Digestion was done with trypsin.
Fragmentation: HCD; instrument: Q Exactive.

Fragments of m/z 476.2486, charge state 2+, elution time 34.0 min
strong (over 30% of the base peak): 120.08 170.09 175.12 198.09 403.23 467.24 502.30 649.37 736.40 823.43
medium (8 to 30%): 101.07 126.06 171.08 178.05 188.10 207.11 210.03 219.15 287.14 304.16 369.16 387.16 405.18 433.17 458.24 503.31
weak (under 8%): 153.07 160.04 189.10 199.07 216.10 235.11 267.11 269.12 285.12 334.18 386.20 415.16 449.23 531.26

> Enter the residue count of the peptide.
8 amino acid residues.

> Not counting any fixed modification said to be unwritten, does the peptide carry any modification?
No modification to report.

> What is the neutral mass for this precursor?
That works out to 950.483 Da: (m/z − 1.00728) × 2.

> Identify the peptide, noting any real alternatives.
QSSFVVER
Match probability: 99%

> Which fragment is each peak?
175.12 (y1), 304.16 (y2), 403.23 (y3), 502.30 (y4), 649.37 (y5), 736.40 (y6), 823.43 (y7), 216.10 (b2), 287.14 (y2-NH3), 386.20 (y3-NH3), 198.09 (b2-H2O), 199.07 (b2-NH3), 285.12 (b3-H2O), 433.17 (b4-NH3), 531.26 (b5-H2O), 101.07 (a1), 188.10 (a2), 467.24 (precursor-H2O++), 207.11 (int(SF-CO)), 235.11 (int(SF)), 334.18 (int(SFV)), 120.08 (immonium F)